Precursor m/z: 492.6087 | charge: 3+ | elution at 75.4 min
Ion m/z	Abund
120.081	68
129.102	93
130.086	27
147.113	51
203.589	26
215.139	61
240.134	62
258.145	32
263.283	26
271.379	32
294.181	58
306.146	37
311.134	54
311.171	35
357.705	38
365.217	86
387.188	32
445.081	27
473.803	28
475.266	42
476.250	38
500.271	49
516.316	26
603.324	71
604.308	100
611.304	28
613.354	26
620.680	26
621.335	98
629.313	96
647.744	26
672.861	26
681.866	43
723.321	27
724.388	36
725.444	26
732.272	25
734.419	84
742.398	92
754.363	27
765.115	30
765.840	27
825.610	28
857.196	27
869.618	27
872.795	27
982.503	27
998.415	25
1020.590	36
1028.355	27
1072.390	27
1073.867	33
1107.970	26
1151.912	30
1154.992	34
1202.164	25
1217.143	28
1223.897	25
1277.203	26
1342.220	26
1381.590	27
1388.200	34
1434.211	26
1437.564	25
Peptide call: LEKEELLQQAFK, probability 99%
PTMs: none
Molecular formula: C67H110N16O21
Theoretical neutral mass: 1474.8031 Da
Share of listed intensity explained: 52%
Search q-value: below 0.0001
Protein's organism: Chlamydomonas reinhardtii
Identified fragments: {"120.081": "imm. F", "129.102": "y1-H2O", "130.086": "y1-NH3", "147.113": "y1", "215.139": "a2", "240.134": "EK-H2O internal", "258.145": "EK internal", "294.181": "y2", "311.171": "y5++", "365.217": "y3", "387.188": "EKE internal", "475.266": "y4-H2O", "476.250": "y4-NH3", "500.271": "b4", "604.308": "y5-NH3", "611.304": "b5-H2O", "621.335": "y5", "629.313": "b5", "672.861": "y11-H2O++", "681.866": "y11++", "724.388": "b6-H2O", "734.419": "y6", "742.398": "b6"}

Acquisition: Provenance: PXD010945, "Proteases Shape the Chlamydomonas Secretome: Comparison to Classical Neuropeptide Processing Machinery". In terms of species, the sample is from Chlamydomonas reinhardtii. Sample conditions: material: soluble secretome of mating gametes; extract: SDS-PAGE gel slice, tryptic digest. Peptides were produced with trypsin as the protease. The spectra were recorded on Orbitrap Fusion.